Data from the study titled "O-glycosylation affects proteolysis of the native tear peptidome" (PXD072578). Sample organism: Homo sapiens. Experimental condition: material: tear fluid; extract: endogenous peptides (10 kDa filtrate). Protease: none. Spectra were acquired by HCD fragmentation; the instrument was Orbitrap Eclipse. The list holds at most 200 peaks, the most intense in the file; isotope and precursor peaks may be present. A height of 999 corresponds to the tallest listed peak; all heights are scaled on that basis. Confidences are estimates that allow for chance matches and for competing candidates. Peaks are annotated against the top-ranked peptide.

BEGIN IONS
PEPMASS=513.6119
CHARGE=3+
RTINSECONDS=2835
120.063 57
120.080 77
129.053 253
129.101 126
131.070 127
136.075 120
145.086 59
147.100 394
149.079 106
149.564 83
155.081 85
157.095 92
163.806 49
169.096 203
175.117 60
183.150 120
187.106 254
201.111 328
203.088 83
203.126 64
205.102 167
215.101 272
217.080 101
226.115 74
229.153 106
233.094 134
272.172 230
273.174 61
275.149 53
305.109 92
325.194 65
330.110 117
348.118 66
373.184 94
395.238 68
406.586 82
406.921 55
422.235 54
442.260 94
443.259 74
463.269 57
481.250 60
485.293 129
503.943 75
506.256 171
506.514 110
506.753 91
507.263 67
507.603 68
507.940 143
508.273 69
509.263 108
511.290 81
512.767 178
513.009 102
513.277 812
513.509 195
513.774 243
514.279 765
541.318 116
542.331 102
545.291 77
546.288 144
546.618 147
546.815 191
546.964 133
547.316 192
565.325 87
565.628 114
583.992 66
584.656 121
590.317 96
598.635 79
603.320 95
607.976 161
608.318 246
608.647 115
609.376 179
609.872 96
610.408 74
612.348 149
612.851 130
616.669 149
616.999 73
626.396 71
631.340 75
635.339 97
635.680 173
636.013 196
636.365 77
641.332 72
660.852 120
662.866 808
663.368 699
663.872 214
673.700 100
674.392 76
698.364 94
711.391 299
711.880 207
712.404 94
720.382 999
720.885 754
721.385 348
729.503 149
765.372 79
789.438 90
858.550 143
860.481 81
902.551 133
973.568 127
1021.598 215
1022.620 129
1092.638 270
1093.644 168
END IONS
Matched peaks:
- y1, 120.063
- Y immonium, 136.075
- a2, 187.106
- b2, 215.101
- int DTM-H2O, 330.110
- int DTM, 348.118
- precursor-H2O(3+), 507.603
- precursor-NH3(3+), 507.940
- precursor-NH3(3+) 13C, 508.273
- y9(2+), 546.815
- y9(2+) 13C, 547.316
- y10(2+), 612.348
- y10(2+) 13C, 612.851
- y11(2+), 662.866
- y11(2+) 13C, 663.368
- y11(2+) 13C2, 663.872
- y12-H2O(2+), 711.391
- y12-NH3(2+), 711.880
- y12(2+), 720.382
- y12(2+) 13C, 720.885
- y12(2+) 13C2, 721.385
- y6, 729.503
- y7, 858.550
- y8, 1021.598
- y9, 1092.638
- y9 13C, 1093.644
Rank 1: VDTMAYEKRVLIT
Confidence: confident, 99%
Molecular formula: C68H115N17O21S; Calculated monoisotopic mass: 1537.8174 Da; Protein match: Secretoglobin family 1D member 1 (SCGB1D1, O95968); Organism: Homo sapiens